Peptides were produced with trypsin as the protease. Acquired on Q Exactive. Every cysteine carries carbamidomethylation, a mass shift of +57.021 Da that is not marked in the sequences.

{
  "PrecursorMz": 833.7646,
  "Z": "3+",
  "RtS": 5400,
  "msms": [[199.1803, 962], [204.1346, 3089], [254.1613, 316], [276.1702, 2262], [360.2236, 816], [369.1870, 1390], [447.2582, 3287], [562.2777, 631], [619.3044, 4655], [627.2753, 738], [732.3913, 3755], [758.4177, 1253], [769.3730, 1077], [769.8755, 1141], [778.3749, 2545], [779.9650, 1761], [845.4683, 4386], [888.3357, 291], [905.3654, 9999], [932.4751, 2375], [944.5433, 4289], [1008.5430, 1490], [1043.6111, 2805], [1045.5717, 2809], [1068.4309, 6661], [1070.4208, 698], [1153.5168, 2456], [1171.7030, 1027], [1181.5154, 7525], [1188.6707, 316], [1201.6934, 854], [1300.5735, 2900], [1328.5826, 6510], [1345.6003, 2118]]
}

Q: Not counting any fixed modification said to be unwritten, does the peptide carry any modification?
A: No, nothing to report.

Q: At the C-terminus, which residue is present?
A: The residue is lysine (K).

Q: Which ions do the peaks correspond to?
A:
y2 204.1346
y4 360.2236
y5 447.2582
y6 562.2777
y7 619.3044
y8 732.3913
y9 845.4683
y10 944.5433
y11 1043.6111
y12 1171.7030
b2 254.1613
b3 369.1870
b5 627.2753
b7 905.3654
b8 1068.4309
b9 1181.5154
b10 1328.5826
b12++ 778.3749
b7-NH3 888.3357
b12-H2O++ 769.3730
b15-NH3++ 932.4751
a9 1153.5168
int FK 276.1702
b12-H2O++ isotope 769.8755

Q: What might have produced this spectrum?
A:
#1 RPDEEYDYLFKVVLIGDSGVGK - 99%

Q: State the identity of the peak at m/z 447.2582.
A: The m/z 447.2582 peak is y5, meaning the last 5 residues (SGVGK), charge 1+.

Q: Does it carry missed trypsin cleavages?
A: 1 in total, after K11.

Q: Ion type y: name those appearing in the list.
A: y2, y4, y5, y6, y7, y8, y9, y10, y11 and y12.